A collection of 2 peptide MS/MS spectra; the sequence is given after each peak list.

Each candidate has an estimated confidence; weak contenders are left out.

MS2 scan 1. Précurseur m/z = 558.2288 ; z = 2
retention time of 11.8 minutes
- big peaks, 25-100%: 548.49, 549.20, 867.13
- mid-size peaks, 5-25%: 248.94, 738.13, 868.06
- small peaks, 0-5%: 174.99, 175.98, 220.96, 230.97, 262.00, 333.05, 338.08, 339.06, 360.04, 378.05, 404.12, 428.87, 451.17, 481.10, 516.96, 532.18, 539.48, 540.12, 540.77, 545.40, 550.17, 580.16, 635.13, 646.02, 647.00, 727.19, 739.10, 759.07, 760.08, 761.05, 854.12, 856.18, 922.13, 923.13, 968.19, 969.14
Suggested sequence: FTECCQAADK
Probability correct: 99%
Molecular formula: C45H70N12O17S2
Intensity explained: 48%
Labelled peaks: precursor-H2O²⁺ = 549.20, y8 = 867.13, y7 = 738.13, b2 = 248.94, y8+i = 868.06, a2 = 220.96, b3-H2O = 360.04, y9 = 968.19, y6 = 635.13, y7+i = 739.10, y2 = 262.00, b8 = 854.12, y3 = 333.05

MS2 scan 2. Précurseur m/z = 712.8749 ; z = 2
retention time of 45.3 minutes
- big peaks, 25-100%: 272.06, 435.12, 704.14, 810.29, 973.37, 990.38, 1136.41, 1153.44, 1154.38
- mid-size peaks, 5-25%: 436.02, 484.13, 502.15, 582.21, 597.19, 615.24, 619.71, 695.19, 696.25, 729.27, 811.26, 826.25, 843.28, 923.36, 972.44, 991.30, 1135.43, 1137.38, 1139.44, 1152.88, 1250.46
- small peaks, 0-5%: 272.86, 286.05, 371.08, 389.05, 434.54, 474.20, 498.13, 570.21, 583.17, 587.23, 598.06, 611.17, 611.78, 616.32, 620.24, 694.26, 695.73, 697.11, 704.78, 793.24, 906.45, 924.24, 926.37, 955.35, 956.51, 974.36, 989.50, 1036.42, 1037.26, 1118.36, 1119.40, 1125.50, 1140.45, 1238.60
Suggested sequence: SVVCLLNNFYPR
Probability correct: 99%
Molecular formula: C65H101N17O17S
Intensity explained: 89%
Labelled peaks: b10 = 1153.44, y3 = 435.12, y2 = 272.06, b9 = 990.38, y6 = 810.29, b10-NH3 = 1136.41, b10+i = 1154.38, b9-NH3 = 973.37, y7 = 923.36, b6 = 615.24, y5 = 696.25, y10²⁺ = 619.71, b10-H2O = 1135.43, y9 = 1139.44, y4 = 582.21, b9+i = 991.30, b6-H2O = 597.19, b9-H2O = 972.44, b5 = 502.15, b8 = 843.28, y3+i = 436.02, y6+i = 811.26, b5-H2O = 484.13, b10-NH3+i = 1137.38, b7 = 729.27, b8-NH3 = 826.25, b11 = 1250.46, y7+i = 924.24, y8 = 1036.42, y10 = 1238.60, b9-NH3+i = 974.36, b4 = 389.05, y5+i = 697.11, y9+i = 1140.45, b3 = 286.05, a6 = 587.23, b6+i = 616.32, b6-H2O+i = 598.06, y8+i = 1037.26, b4-H2O = 371.08, y4+i = 583.17

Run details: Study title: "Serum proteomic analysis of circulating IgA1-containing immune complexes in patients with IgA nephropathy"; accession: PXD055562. Organism of origin: Homo sapiens. The study asks which serum proteins travel with IgA1 in circulating immune complexes in IgA nephropathy. Serum IgA1 from patients and healthy controls was purified and separated by size exclusion chromatography into three molecular forms: immune complexes, polymeric IgA1 and monomeric IgA1. Each form was proteolytically digested and its proteome profiled by LC-MS. Proteolysis was carried out with trypsin. For these measurements the instrument was LTQ Orbitrap Velos. Fragments were measured at unit resolution, so match them within 0.5 m/z.